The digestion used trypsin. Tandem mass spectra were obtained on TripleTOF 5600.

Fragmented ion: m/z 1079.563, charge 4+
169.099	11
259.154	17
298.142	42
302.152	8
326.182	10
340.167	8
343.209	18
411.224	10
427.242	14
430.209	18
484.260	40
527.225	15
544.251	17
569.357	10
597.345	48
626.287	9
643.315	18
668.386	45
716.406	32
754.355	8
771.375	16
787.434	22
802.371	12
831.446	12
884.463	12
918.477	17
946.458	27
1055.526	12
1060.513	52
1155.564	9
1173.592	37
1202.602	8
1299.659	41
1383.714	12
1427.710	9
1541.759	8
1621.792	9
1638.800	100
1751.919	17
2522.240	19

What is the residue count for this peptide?
Residues: 38.

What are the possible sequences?
[+144.1021]-NPAGIAYDNLPLPAEIPGFQNVQLPNQPFHMAPYIPAR
ID confidence: confident
Other candidates: none close

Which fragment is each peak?
259.15 (b1), 326.18 (y3-NH3), 343.21 (y3), 427.24 (b3), 484.26 (b4), 544.25 (internal-PGFQN), 597.35 (b5), 643.32 (internal-PGFQNV), 668.39 (b6), 716.41 (y6), 771.38 (y13++), 787.43 (y7), 831.45 (b7), 918.48 (y8), 946.46 (b8), 1055.53 (y9), 1060.51 (b9), 1155.56 (b10-H2O), 1173.59 (b10), 1202.60 (y10), 1299.66 (y11), 1383.71 (b12), 1427.71 (y12), 1541.76 (y13), 1621.79 (y14-NH3), 1638.80 (y14), 1751.92 (y15), 2522.24 (y22)

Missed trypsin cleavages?
Zero missed sites.